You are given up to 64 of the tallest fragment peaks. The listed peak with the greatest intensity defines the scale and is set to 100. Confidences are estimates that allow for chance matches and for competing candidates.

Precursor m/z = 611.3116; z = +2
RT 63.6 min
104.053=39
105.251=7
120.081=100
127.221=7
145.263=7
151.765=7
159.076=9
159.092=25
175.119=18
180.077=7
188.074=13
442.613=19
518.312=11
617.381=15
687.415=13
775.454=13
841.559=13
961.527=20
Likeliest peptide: METGWVVMLR
Assignment confidence: probable
Competing matches: none
Modifications: none
Elemental formula: C54H88N14O14S2
Monoisotopic mass: 1220.6046 Da
Explained intensity: 37%
Bonds covered: 4 of 9
Precursor neutral mass: 1220.609 Da
Order not shown by the fragments: M1-E2, T3-W5, V7-L9
Ions assigned: 104.053 = immonium M | 159.092 = immonium W | 175.119 = y1 | 518.312 = y4 | 617.381 = y5 | 961.527 = y8

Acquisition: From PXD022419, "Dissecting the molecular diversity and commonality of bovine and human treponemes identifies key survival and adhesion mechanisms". The sample: material: cell pellet. The digesting enzyme was trypsin. Mass spectrometer: Q Exactive.